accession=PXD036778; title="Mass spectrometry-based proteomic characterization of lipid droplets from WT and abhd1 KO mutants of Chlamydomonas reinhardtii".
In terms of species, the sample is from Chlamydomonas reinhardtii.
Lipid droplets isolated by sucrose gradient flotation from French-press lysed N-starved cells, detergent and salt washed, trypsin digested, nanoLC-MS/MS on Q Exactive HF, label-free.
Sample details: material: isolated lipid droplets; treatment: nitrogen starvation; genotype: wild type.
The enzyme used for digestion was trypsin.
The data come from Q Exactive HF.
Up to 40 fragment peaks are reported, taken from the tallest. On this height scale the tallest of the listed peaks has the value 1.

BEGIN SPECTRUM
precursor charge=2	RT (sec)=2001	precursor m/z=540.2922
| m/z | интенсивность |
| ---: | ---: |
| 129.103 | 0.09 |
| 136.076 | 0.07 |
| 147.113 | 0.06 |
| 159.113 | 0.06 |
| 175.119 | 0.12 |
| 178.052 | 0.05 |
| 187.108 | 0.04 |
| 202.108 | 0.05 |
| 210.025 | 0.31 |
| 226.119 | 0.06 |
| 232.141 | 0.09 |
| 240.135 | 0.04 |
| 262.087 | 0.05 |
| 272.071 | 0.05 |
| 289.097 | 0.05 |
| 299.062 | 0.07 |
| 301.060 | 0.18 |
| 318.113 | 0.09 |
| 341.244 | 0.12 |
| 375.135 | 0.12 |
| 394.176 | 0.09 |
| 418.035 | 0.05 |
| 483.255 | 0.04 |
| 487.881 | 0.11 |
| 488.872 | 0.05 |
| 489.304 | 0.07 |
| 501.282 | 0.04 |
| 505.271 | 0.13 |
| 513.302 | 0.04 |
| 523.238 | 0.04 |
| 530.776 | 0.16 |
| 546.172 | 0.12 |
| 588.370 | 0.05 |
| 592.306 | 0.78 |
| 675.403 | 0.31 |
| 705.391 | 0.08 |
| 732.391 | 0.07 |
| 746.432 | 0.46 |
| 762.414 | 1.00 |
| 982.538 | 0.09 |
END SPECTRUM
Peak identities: y1 at 147.11, y5 at 489.30, y6 at 588.37, y7 at 675.40, y8 at 746.43, b2 at 187.11, y1-H2O at 129.10, a2 at 159.11
Putative peptide: VSM(ox)ASVGTALK
Confidence: high, 99%
Runners-up: nothing close
Chemical formula: C45H82N12O16S
Theoretical neutral mass: 1078.5692 Da
Precursor error: +0.6 ppm
Cleavages seen: 6 of 10
Order not fixed by the main ion series: V1-S2, G7-L10